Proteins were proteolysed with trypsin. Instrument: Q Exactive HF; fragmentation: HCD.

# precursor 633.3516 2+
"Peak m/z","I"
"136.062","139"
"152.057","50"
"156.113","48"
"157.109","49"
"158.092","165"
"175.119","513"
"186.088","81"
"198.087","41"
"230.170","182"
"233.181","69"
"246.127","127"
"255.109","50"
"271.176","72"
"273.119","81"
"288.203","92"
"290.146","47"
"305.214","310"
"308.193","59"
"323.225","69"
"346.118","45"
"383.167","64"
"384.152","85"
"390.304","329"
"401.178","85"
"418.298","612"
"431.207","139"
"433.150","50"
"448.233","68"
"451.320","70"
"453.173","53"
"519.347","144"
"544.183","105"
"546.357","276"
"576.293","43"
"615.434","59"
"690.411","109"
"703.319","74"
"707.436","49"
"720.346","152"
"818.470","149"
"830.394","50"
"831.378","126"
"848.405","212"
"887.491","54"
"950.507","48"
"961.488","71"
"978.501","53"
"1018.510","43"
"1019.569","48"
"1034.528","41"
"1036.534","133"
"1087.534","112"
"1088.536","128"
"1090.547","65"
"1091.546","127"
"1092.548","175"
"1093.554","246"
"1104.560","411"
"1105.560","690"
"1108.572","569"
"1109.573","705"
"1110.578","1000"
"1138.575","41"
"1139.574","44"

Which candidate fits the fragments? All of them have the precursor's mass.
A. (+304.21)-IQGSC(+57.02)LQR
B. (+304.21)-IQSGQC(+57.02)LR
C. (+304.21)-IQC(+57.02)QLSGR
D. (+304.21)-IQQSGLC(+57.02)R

B ((+304.21)-IQSGQC(+57.02)LR). Matched b and y fragment ions: 7 for A, 11 for B, 5 for C and 7 for D.

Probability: 99%
Marked peaks: 157.109: y1-H2O; 158.092: y1-NH3; 175.119: y1; 255.109: internal QSG-H2O; 271.176: y2-NH3; 273.119: internal QSG; 288.203: y2; 305.214: whole tag; 346.118: internal GQC(+57.02); 390.304: a1; 401.178: internal QSGQ; 418.298: b1; 431.207: y3-NH3; 433.150: internal SGQC(+57.02); 448.233: y3; 546.357: b2; 576.293: y4; 690.411: b4; 703.319: y6-NH3; 720.346: y6; 818.470: b5; 830.394: y7-H2O; 831.378: y7-NH3; 848.405: y7; 950.507: a6; 978.501: b6